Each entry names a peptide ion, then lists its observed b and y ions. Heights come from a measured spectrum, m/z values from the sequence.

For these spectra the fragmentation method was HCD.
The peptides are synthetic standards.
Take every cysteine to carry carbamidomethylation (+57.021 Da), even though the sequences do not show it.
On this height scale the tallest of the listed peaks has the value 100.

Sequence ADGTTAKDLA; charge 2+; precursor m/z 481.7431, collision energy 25
187.071 63 b2
203.139 9 y2
244.093 21 b3
309.676 5 y6++
345.140 19 b4
360.200 2 y7++
380.677 9 b8++
388.711 2 y8++
437.219 22 b9++
446.188 3 b5
446.261 19 y4
517.298 38 y5
618.346 100 y6
645.320 3 b7
719.393 21 y7
760.347 55 b8
776.415 88 y8
873.431 45 b9
891.442 18 y9

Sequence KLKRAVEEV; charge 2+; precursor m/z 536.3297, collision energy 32
118.086 18 y1
242.186 7 b2
247.129 4 y2
348.748 7 b6++
376.171 3 y3
413.269 33 b7++
472.282 8 y8++
477.790 100 b8++
526.382 3 b4
597.419 4 b5
696.488 19 b6
702.378 14 y6
825.531 33 b7
830.473 57 y7
943.557 60 y8
954.573 20 b8

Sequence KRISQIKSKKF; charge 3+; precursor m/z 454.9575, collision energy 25
166.086 46 y1
294.181 24 y2
319.205 10 y5++
363.735 11 b6++
375.747 11 y6++
427.782 13 b7++
509.308 24 y4
535.346 82 b9++
599.393 100 b10++
613.378 16 b5
637.403 31 y5
726.462 23 b6

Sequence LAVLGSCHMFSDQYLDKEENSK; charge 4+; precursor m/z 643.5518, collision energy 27
147.113 6 y1
185.128 46 b2
284.197 23 b3
367.688 4 y6++
397.281 2 b4
425.201 3 y7++
481.743 3 y8++
563.275 3 y9++
606.273 4 y5
627.304 8 y10++
677.624 2 y16+++
706.635 4 y17+++
725.642 100 y18+++
728.334 4 y12++
734.368 4 y6
763.337 91 y19+++
796.360 89 y20+++
801.868 6 y13++
820.039 32 y21+++
849.395 8 y7
867.388 6 y14++
935.917 6 y15++
962.479 6 y8
1015.933 3 y16++
1059.449 8 y17++
1087.959 13 y18++
1125.542 2 y9
1144.502 4 y19++